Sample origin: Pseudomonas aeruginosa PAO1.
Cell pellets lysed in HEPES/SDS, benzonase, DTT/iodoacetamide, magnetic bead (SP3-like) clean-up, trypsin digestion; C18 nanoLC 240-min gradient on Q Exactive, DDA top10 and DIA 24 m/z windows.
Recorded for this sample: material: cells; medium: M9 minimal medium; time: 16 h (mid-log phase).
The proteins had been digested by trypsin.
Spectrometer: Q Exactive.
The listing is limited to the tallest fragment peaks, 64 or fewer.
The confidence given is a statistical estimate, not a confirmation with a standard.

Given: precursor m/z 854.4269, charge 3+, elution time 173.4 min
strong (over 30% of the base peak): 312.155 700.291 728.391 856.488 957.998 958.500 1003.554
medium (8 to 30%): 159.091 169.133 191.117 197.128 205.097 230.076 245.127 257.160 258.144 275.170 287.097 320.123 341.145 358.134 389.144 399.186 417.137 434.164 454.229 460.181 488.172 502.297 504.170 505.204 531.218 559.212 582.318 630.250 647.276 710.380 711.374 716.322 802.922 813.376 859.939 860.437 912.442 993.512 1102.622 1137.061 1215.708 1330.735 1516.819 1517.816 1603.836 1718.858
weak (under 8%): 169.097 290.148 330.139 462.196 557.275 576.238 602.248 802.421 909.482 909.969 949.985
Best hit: AAFGDNAPVDSWDLVFKPENIQK - near certain
PTMs: none
Theoretical neutral mass: 2560.2598 Da
Mass error: -0.4 ppm
Explained intensity: 83%
Source protein: Putrescine-binding periplasmic protein SpuD (spuD, Q9I6J1)
Taxon: Pseudomonas aeruginosa
Order not shown by the fragments: A1-F3, G4-D5, P18-E19, N20-I21, Q22-K23
Assignments:
y2: 275.170
y4: 502.297
y6: 728.391
y7: 856.488
y8: 1003.554
y9: 1102.622
y10: 1215.708
y11: 1330.735
y12: 1516.819
y13: 1603.836
y13²⁺: 802.421
y14: 1718.858
y14²⁺: 859.939
y15²⁺: 909.482
y16²⁺: 957.998
y17²⁺: 993.512
b3: 290.148
b5: 462.196
b6: 576.238
b7: 647.276
y2-H2O: 257.160
y2-NH3: 258.144
y6-H2O: 710.380
y6-NH3: 711.374
b6-NH3: 559.212
b7-NH3: 630.250
internal-AP: 169.097
internal-PV-CO: 169.133
internal-PV: 197.128
internal-FG: 205.097
internal-DN: 230.076
internal-GDN: 287.097
internal-PVD: 312.155
internal-FGD: 320.123
internal-PEN: 341.145
internal-GDNA: 358.134
internal-DSW: 389.144
internal-PVDS: 399.186
internal-FGDN: 434.164
internal-PENI: 454.229
internal-DSWD: 504.170
internal-PVDSWD: 700.291
immonium W: 159.091
y13²⁺ 13C: 802.922
y14²⁺ 13C: 860.437
y16²⁺ 13C: 958.500
y12 13C: 1517.816